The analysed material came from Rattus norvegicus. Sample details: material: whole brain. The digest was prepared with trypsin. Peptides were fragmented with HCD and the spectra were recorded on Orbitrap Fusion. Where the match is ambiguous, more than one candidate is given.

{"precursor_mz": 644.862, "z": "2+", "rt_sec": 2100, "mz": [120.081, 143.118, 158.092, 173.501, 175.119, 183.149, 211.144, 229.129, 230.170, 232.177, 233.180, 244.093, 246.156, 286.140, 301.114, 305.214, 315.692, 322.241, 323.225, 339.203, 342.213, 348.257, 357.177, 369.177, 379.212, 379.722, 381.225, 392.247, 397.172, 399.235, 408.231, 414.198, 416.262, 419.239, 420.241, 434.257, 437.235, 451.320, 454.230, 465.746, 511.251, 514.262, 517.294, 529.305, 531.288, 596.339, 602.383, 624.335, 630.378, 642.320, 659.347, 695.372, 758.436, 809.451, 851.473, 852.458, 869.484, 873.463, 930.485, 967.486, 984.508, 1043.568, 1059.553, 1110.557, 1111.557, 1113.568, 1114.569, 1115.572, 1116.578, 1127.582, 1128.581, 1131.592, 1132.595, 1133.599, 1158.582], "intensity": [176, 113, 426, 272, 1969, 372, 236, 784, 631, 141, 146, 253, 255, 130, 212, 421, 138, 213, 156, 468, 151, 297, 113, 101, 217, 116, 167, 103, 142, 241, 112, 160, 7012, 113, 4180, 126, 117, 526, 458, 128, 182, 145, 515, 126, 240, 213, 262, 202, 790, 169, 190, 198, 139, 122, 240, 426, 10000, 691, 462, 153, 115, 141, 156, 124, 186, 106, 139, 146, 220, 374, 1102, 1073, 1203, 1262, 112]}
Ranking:
  [+304.2071]-DPIQDGLAR: confident, 99%
PTMs: a TMTpro tag on the N-terminus
Elemental formula: C49[13C]7H94N14[15N]2O18
Calculated mass: 1287.7108 Da
Share of listed intensity explained: 74%
Backbone bonds with an ion: 8 of 8
Precursor neutral mass: 1287.709 Da
Residues whose order the peaks leave open: none
Peaks accounted for: y8 at 869.48, y4 at 416.26, b1 at 420.24, y1 at 175.12, b3 at 630.38, y2-NH3 at 229.13, b5 at 873.46, b2 at 517.29, PIQ internal at 339.20, b6 at 930.49, PIQD internal at 454.23, y1-NH3 at 158.09, y8-NH3 at 852.46, intact tag at 305.21, PI-CO internal at 183.15, a3 at 602.38, y2 at 246.16, QD internal at 244.09, y4-NH3 at 399.24, y5 at 531.29, y8-H2O at 851.47, PI internal at 211.14, QDG internal at 301.11, PIQDGL internal at 624.34, y6 at 659.35, PIQDG internal at 511.25, y6-NH3 at 642.32, IQDG internal at 414.20, y3-NH3 at 342.21, y5-NH3 at 514.26, b7 at 1043.57, b4 at 758.44, DGL internal at 286.14, IQD internal at 357.18, a1 at 392.25